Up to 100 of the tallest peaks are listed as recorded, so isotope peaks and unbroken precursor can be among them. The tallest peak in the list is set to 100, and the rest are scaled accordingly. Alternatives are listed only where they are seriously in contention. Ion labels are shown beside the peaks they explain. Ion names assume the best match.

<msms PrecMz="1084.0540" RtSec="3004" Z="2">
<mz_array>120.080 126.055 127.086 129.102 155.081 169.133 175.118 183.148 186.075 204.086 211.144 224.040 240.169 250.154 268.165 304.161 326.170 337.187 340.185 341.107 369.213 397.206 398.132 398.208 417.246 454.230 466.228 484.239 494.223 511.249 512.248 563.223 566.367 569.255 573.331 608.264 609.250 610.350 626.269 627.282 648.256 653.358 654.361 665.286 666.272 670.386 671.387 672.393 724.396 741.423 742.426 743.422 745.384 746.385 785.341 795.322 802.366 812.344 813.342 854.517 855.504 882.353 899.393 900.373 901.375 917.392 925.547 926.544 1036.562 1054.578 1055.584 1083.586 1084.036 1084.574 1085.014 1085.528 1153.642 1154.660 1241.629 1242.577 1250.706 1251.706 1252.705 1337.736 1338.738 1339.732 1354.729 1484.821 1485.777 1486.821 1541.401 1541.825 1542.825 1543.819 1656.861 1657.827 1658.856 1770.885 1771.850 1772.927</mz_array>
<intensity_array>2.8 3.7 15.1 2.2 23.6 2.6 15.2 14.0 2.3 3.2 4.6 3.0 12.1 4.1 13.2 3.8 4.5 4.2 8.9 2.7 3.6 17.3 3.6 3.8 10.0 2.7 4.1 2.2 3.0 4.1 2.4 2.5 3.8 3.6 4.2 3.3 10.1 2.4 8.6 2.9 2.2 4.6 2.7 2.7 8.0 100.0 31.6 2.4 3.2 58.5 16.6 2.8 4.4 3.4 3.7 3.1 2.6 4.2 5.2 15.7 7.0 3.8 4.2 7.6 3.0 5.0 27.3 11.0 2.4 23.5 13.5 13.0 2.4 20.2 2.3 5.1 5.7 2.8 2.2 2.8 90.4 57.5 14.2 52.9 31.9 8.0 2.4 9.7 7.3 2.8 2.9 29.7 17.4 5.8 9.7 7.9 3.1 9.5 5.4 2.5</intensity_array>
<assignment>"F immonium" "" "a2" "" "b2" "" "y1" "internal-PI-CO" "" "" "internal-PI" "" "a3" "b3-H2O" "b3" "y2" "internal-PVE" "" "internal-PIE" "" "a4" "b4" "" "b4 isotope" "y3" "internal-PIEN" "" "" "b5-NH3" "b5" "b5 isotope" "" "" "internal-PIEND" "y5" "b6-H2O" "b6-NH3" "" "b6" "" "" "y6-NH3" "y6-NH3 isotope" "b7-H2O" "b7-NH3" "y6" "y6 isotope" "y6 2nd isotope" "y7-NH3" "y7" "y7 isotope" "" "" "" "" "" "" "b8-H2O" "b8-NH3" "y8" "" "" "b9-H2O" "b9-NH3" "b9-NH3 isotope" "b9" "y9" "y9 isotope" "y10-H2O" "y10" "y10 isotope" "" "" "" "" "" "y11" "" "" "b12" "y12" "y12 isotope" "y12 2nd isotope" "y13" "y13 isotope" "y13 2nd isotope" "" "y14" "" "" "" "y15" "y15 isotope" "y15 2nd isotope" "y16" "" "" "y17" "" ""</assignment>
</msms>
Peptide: GPIENDGFSPVEAIAPGVIER
P(correct): 99%
PTMs: none | Formula: C96H151N25O32 | Calculated monoisotopic mass: 2166.0957 Da | Precursor mass error: -1.0 ppm | Explained intensity: 85% | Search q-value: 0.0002

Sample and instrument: The peptides come from proteins digested with trypsin. The instrument was Q Exactive HF.